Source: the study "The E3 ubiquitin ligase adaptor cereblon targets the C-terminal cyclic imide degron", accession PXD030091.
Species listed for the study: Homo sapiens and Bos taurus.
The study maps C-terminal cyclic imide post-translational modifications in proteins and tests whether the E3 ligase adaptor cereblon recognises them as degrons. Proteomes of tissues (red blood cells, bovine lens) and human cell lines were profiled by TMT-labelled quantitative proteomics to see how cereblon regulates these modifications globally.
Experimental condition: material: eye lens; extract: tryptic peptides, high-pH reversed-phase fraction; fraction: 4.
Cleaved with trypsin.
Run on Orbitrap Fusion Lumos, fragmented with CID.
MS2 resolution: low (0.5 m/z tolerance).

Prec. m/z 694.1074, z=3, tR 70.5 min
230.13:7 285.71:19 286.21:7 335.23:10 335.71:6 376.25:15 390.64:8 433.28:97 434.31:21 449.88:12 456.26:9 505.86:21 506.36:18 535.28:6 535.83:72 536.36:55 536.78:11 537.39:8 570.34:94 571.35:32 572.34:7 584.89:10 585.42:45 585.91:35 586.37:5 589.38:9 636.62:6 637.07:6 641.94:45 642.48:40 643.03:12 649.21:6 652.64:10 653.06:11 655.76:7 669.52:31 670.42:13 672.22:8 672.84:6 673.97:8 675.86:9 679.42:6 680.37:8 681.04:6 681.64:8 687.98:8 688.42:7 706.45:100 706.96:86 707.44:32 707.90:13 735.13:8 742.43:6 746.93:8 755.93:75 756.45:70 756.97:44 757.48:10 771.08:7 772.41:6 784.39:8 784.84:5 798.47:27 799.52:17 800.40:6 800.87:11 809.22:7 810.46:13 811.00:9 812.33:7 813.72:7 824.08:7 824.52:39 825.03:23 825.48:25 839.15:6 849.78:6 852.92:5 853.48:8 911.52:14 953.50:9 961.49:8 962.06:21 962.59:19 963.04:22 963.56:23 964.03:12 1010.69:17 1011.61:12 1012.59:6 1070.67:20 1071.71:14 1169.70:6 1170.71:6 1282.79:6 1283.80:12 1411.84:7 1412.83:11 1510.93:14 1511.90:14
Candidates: {"(tmt)-VK(tmt)VLGDVIEVHGK(tmt)": "99%"}
Intensity explained: 50%
Cleavages seen: 9 of 12
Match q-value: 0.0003
Stretches of unproven order: K2-L4, G5-D6
Fragment assignments:
m/z 376.25: y1
m/z 433.28: y2
m/z 570.34: y3
m/z 285.71: y3^2
m/z 669.52: y4
m/z 798.47: y5
m/z 911.52: y6
m/z 456.26: y6^2
m/z 1010.69: y7
m/z 505.86: y7^2
m/z 584.89: y12^3
m/z 449.88: b4^2
m/z 1070.67: b6
m/z 535.83: b6^2
m/z 1169.70: b7
m/z 585.42: b7^2
m/z 1282.79: b8
m/z 641.94: b8^2
m/z 1411.84: b9
m/z 706.45: b9^2
m/z 1510.93: b10
m/z 755.93: b10^2
m/z 824.52: b11^2
m/z 853.48: b12^2
m/z 746.93: b10-H2O^2
m/z 434.31: y2 iso1
m/z 571.35: y3 iso1
m/z 670.42: y4 iso1
m/z 799.52: y5 iso1
m/z 1011.61: y7 iso1
m/z 1071.71: b6 iso1
m/z 1170.71: b7 iso1
m/z 1511.90: b10 iso1